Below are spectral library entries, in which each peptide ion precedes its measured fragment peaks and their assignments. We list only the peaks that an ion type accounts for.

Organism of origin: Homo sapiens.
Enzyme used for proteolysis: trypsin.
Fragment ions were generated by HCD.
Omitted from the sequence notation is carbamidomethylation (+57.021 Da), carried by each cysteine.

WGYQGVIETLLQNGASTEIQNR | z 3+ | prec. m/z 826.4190
'101.071' '448' (imm(Q))
'136.076' '208' (imm(Y))
'159.091' '210' (imm(W))
'175.119' '122' (y1)
'215.139' '129' (int TL)
'242.150' '229' (int LQ)
'243.109' '161' (int QN)
'289.162' '185' (y2)
'344.181' '110' (int IET)
'407.172' '214' (b3)
'417.220' '349' (y3)
'530.306' '404' (y4)
'535.228' '162' (b4)
'659.348' '321' (y5)
'663.326' '113' (a6)
'674.297' '98' (b6-NH3)
'691.320' '353' (b6)
'760.395' '469' (y6)
'804.403' '233' (b7)
'847.426' '1000' (y7)
'918.464' '273' (y8)
'933.448' '167' (b8)
'975.486' '630' (y9)
'1016.484' '295' (b9-H2O)
'1034.495' '211' (b9)
'1072.504' '158' (y10-NH3)
'1089.529' '669' (y10)
'1129.566' '166' (b10-H2O)
'1147.581' '179' (b10)
'1200.563' '247' (y11-NH3)
'1217.589' '298' (y11)
How sure: secure

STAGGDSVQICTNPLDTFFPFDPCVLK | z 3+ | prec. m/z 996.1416
'120.081' '365' (imm(F))
'129.102' '67' (y1-H2O)
'147.113' '114' (y1)
'171.076' '62' (b2-H2O)
'183.150' '134' (int PL-CO)
'211.144' '127' (int PL)
'242.113' '64' (b3-H2O)
'258.090' '68' (int PC)
'262.085' '37' (int CT)
'326.171' '271' (int PLD)
'357.159' '139' (int PCV)
'360.153' '79' (int PFD)
'376.129' '108' (int CTN)
'427.220' '80' (int PLDT)
'470.244' '120' (int PCVL)
'488.252' '276' (y8++)
'489.193' '96' (b6)
'561.788' '130' (y9++)
'616.349' '865' (y5)
'657.278' '130' (b8-H2O)
'675.299' '78' (b8)
'716.310' '74' (int PFDPCV)
'731.372' '106' (y6)
'785.341' '94' (b9-H2O)
'803.351' '179' (b9)
'878.437' '72' (y7)
'898.423' '129' (b10-H2O)
'916.437' '206' (b10)
'975.496' '1000' (y8)
'1122.566' '583' (y9)
'1269.632' '126' (y10)
'1273.548' '76' (b13-H2O)
'1274.534' '90' (b13-NH3)
'1291.556' '219' (b13)
'1370.685' '56' (y11)
How sure: secure

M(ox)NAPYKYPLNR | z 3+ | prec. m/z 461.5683
'136.076' '279' (imm(Y))
'175.119' '44' (y1)
'198.088' '60' (b2-CH4SO)
'233.129' '55' (int PY-CO)
'245.060' '43' (b2-NH3)
'250.154' '337' (y4++)
'261.124' '68' (int PY)
'262.086' '183' (b2)
'269.125' '56' (b3-CH4SO)
'289.162' '70' (y2)
'316.095' '41' (b3-NH3)
'331.686' '118' (y5++)
'333.124' '202' (b3)
'350.863' '23' (y8+++)
'389.219' '159' (int PYK)
'395.734' '51' (y6++)
'402.247' '145' (y3)
'434.188' '35' (b7-NH3++)
'440.237' '203' (prec-CH4SO+++)
'455.895' '87' (prec-NH3+++)
'477.266' '51' (y7++)
'499.300' '1000' (y4)
'525.792' '444' (y8++)
'552.282' '53' (int PYKY)
'561.310' '164' (y9++)
'593.242' '39' (b5)
'618.331' '58' (y10++)
'662.363' '284' (y5)
'721.336' '40' (b6)
'790.452' '85' (y6)
How sure: secure

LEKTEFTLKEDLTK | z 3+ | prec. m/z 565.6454
'102.055' '129' (imm(E))
'120.081' '467' (imm(F))
'129.102' '1000' (y1-H2O)
'130.086' '256' (y1-NH3)
'147.113' '278' (y1)
'215.139' '251' (a2)
'230.150' '47' (y2-H2O)
'243.133' '71' (b2)
'248.161' '104' (y2)
'359.193' '41' (int EKT)
'361.244' '70' (y3)
'476.274' '45' (y4)
'486.254' '51' (int LKED)
'587.304' '66' (y5-H2O)
'605.313' '116' (y5)
'662.851' '66' (y11++)
'726.900' '53' (y12++)
'733.412' '134' (y6)
'846.496' '57' (y7)
'947.543' '64' (y8)
'1094.606' '54' (y9)
How sure: secure